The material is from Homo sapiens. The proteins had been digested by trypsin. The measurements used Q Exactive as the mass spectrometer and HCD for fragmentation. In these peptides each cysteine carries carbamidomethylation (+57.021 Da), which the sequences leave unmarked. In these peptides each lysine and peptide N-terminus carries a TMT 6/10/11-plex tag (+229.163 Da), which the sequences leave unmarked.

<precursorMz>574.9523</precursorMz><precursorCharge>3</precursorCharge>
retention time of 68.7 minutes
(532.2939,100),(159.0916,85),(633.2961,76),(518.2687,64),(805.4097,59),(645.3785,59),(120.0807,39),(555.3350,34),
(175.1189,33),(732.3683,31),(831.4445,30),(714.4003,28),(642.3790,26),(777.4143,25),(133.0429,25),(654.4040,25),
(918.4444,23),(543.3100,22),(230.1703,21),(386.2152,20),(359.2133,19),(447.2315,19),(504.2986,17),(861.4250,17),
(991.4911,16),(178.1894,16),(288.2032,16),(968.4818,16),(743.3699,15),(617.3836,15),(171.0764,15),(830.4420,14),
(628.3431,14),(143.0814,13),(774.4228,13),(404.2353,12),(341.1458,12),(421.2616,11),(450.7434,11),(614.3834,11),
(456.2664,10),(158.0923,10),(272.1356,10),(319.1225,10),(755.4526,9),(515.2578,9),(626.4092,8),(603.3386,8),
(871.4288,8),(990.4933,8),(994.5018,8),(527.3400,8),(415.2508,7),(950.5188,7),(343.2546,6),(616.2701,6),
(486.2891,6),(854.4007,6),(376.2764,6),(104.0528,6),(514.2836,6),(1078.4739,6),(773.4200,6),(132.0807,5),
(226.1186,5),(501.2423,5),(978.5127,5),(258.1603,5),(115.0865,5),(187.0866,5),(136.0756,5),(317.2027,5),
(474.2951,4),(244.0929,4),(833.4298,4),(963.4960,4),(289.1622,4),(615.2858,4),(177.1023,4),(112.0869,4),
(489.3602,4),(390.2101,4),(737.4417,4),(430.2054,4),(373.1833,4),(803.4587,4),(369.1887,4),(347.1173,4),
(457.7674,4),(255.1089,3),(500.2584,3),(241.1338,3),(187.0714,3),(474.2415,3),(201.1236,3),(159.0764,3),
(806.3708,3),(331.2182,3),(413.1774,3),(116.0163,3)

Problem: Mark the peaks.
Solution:
- y1+ +R, 175.1189
- y2+ +N, 289.1622
- y3+ +T, 390.2101
- y4+ +G, 447.2315
- y5+ +A, 518.2687
- y6+ +D, 633.2961
- y7+ +V, 732.3683
- y8+ +W, 918.4444
- y9+ +C, 1078.4739
- b1+ +S, 317.2027
- b2+ +S, 404.2353
- b3+ +Q, 532.2939
- b4+ +L, 645.3785
- b5+ +C, 805.4097
- b6+ +W, 991.4911
- y1-NH3+, 158.0923
- y2-NH3+, 272.1356
- y3-NH3+, 373.1833
- y4-NH3+, 430.2054
- y5-H2O+, 500.2584
- y5-NH3+, 501.2423
- y6-H2O+, 615.2858
- y6-NH3+, 616.2701
- b3-H2O+, 514.2836
- a3+, 504.2986
- a4+, 617.3836
- a5+, 777.4143
- a6+, 963.4960
- GT internal, 159.0764
- DA internal, 187.0714
- DAG internal, 244.0929
- CW-CO internal, 319.1225
- CW internal, 347.1173
- imm. R-NH3, 112.0869
- imm. C(cam), 133.0429
- imm. W, 159.0916
- whole tag, 230.1703

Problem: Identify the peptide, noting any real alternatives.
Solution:
1) SSQLCWVDAGTNR 99%